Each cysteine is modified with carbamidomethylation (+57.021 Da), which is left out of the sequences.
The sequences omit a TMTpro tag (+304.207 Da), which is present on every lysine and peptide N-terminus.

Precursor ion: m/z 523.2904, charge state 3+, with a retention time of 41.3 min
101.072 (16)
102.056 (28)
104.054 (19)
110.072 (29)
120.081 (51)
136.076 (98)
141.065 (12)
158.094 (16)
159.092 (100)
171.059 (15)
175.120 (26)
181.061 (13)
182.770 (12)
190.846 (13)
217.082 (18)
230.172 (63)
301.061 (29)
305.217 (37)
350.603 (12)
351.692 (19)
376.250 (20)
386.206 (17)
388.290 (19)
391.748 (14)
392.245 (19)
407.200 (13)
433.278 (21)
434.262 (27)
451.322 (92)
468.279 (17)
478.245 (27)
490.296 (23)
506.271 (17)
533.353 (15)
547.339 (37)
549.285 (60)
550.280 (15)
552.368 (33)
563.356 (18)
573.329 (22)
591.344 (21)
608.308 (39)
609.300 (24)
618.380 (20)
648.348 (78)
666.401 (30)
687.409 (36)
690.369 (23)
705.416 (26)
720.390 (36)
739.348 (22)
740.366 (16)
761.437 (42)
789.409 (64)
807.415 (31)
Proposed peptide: AGGTESIVAAMTR
Confidence: 99%
Modified residues: only the fixed ones; Chemical formula: C59[13C]7H115N17[15N]2O22S; Theoretical neutral mass: 1566.8360 Da; Matched intensity: 35%; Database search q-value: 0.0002; Species: Mus musculus; Observed mass: 1566.849 Da; Residues whose order the peaks leave open: M11-T12
Peaks accounted for: 102.056 -> imm(E); 104.054 -> imm(M); 158.094 -> y1-NH3; 175.120 -> y1; 305.217 -> cleaved tag; 376.250 -> b1; 407.200 -> y3; 433.278 -> b2; 478.245 -> y4; 490.296 -> b3; 549.285 -> y5; 573.329 -> b4-H2O; 591.344 -> b4; 648.348 -> y6; 720.390 -> b5; 761.437 -> y7; 789.409 -> b6-H2O; 807.415 -> b6

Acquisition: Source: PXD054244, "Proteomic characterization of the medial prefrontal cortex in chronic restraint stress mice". In terms of species, the sample is from Mus musculus. Enzymatic digestion was performed using trypsin. Mass spectrometer: Orbitrap Fusion Lumos.